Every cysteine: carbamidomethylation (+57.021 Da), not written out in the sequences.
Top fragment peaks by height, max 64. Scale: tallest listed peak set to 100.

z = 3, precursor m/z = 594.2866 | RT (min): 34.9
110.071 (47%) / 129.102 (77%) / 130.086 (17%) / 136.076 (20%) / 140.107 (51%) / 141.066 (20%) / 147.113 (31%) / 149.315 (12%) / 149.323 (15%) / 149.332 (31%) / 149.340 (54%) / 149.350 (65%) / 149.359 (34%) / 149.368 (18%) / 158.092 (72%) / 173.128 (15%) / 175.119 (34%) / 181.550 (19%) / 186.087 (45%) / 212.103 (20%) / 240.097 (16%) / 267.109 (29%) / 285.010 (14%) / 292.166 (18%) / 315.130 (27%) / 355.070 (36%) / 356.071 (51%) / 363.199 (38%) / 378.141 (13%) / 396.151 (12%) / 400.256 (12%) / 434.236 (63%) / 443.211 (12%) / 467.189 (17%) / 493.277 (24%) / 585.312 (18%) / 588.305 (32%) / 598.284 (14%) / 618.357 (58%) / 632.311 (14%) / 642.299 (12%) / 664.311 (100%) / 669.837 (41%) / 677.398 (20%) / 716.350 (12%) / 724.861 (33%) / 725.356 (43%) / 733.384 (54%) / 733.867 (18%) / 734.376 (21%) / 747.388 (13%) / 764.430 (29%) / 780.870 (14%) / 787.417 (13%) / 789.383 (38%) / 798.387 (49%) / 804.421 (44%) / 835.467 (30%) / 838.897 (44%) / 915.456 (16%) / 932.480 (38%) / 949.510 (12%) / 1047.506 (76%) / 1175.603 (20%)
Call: NAEQYKDQADK(prop)ASTR
Match confidence: 90%
Alternatives: -
PTMs: propionylation on K11 | Chemical formula: C73H117N23O29 | Error: -0.4 ppm | Cleavages seen: 12 of 14 | Source protein: Myosin-9 (MYH9, P35579) | Neutral mass: 1779.838 Da
Ions assigned:
* 136.076 = Imm-Y
* 158.092 = a2
* 175.119 = y1
* 186.087 = b2
* 292.166 = int YK
* 315.130 = b3
* 363.199 = y3
* 434.236 = y4
* 588.305 = y10++
* 618.357 = y5
* 669.837 = y11++
* 724.861 = y12-H2O++
* 725.356 = y12-NH3++
* 733.384 = y6
* 733.867 = y12++
* 789.383 = y13-H2O++
* 798.387 = y13++
* 804.421 = y7
* 915.456 = y8-NH3
* 932.480 = y8
* 1047.506 = y9
* 1175.603 = y10

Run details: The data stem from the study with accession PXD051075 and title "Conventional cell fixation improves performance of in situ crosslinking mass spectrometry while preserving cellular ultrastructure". Species in the dataset: Escherichia coli and Homo sapiens. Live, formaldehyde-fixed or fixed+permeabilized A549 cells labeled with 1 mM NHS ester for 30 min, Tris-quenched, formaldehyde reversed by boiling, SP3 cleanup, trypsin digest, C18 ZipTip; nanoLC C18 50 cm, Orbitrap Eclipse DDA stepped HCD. Experimental condition: strain: A549; material: cells; treatment: no fixation; dose: 1 mM labeling reagent; time: 30 min labeling; medium: Ham's F-12K with 10% FBS. The peptides result from digestion with trypsin. Instrument: Orbitrap Eclipse (fragmentation by HCD).